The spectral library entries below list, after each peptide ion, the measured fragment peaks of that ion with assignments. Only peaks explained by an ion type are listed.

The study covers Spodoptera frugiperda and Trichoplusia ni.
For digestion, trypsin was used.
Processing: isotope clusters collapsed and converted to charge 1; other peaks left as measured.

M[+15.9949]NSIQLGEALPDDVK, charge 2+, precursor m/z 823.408
129.102 4 y1-H2O
198.090 4 b2-CH4SO
246.181 16 y2
262.086 49 b2
285.120 5 b3-CH4SO
328.113 19 PDD internal
331.108 29 b3-H2O
349.117 32 b3
361.210 7 y3
427.185 7 PDDV internal
444.191 24 b4-H2O
462.201 7 b4
573.289 100 y5
686.373 9 y6
757.416 14 y7
943.477 62 y9
1056.555 38 y10
1167.584 27 y11-NH3
1184.613 14 y11
Probability: 0.99

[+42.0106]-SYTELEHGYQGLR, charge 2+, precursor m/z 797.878
136.076 21 imm Y
175.119 14 y1
275.104 17 b2-H2O
293.113 6 b2
345.222 4 y3
376.151 38 b3-H2O
394.161 13 b3
473.282 6 y4
505.194 37 b4-H2O
523.206 12 b4
536.782 4 y9²⁺
651.831 4 y11²⁺
693.369 56 y6
830.428 100 y7
941.457 5 y8-H2O
959.466 73 y8
1072.556 53 y9
1302.649 15 y11
Probability: 0.99

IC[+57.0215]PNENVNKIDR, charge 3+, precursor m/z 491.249
133.044 6 imm C(cam)
175.120 21 y1
274.123 23 b2
485.266 7 y8-H2O²⁺
591.304 26 y10-NH3²⁺
645.371 10 y5
679.837 10 y11²⁺
858.483 19 y7
1101.568 38 y9
1198.621 100 y10
Probability: 0.99

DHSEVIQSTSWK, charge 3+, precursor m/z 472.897
129.103 6 y1-H2O
130.087 5 y1-NH3
147.113 10 y1
159.092 16 imm W
216.098 1 QS internal
225.098 3 a2
242.150 2 IQ internal
246.123 3 SW-CO internal
253.093 30 b2
274.119 3 SW internal
322.115 7 b3-H2O
333.193 16 y2
340.127 11 b3
420.225 17 y3
441.173 4 a4
451.157 19 b4-H2O
453.209 2 HSEV internal
469.168 70 b4
503.262 5 y4-H2O
521.273 11 y4
540.241 20 a5
550.225 14 b5-H2O
568.237 100 b5
608.304 52 y5
653.326 2 a6
663.314 3 b6-H2O
681.320 23 b6
718.356 8 y6-H2O
719.334 37 y6-NH3
736.363 29 y6
Probability: 0.99

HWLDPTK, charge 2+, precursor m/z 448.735
129.103 18 y1-H2O
130.086 17 y1-NH3
147.113 31 y1
159.092 10 imm W
171.114 11 PT-CO internal
199.108 9 PT internal
230.150 7 y2-H2O
248.161 29 y2
296.151 47 a2
300.171 2 WL internal
324.146 59 b2
327.203 11 y3-H2O
345.214 96 y3
415.199 9 WLD internal
419.220 10 b3-H2O
437.231 12 b3
460.242 10 y4
534.248 3 b4-H2O
552.258 100 b4
573.325 16 y5
649.309 2 b5
732.344 2 b6-H2O
750.354 2 b6
759.405 39 y6
Probability: 0.99

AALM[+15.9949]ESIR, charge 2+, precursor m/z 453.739
143.081 33 b2
175.120 36 y1
256.166 9 b3
288.207 7 y2
326.162 9 y5²⁺
375.235 20 y3
486.270 6 y4-H2O
504.277 80 y4
587.314 70 y5-CH4SO
651.309 100 y5
700.401 56 y6-CH4SO
764.395 37 y6
Probability: 0.99